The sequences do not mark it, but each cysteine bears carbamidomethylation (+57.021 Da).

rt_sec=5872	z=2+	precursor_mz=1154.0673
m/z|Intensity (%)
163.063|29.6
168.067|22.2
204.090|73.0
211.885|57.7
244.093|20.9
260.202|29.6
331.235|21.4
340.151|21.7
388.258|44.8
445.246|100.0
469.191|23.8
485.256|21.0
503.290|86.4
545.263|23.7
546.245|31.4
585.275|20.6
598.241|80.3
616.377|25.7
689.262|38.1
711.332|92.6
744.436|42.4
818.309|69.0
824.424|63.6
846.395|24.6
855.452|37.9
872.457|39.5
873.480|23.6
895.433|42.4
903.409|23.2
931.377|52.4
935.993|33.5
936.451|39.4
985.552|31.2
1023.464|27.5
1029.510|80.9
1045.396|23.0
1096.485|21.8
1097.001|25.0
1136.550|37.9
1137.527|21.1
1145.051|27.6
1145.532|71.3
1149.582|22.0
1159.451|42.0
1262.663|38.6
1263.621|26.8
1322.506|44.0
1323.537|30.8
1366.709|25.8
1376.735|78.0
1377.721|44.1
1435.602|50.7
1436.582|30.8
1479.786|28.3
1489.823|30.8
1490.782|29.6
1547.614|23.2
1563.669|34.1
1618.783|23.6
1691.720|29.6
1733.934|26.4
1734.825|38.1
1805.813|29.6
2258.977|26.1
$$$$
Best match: DFSSHDEINNYLQQIDQLK
Confidence: 0.99
Chemical formula: C100H151N27O36 | Error: +16.7 ppm | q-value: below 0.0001 | From protein: Golgin subfamily B member 1 (GOLGB1, Q14789) | Protein positions: 1828-1846 | Organism: Homo sapiens | Stretches of unproven order: D1-S4, H5-D6, L18-K19
Peak labels: y2 260.202, y3 388.258, y4 503.290, y5 616.377, b6 689.262, y6 744.436, b7 818.309, y7-17 855.452, b8 931.377, y15^2 935.993, y8 985.552, precursor-18^2 1145.051, precursor-17^2 1145.532, b10 1159.451, y10 1262.663, b11 1322.506, y11 1376.735, b12 1435.602, y12 1489.823, b13 1563.669, b14 1691.720

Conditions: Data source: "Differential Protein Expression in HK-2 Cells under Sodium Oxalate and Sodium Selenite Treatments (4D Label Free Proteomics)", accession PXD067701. The biological source of the sample is Homo sapiens. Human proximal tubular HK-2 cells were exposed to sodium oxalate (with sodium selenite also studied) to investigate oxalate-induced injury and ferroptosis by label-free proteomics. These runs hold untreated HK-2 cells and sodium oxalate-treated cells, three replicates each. Sample conditions: strain: HK-2; material: cells; treatment: sodium oxalate. Cleaved with trypsin. For these measurements the instrument was Q Exactive and fragmentation was done by HCD.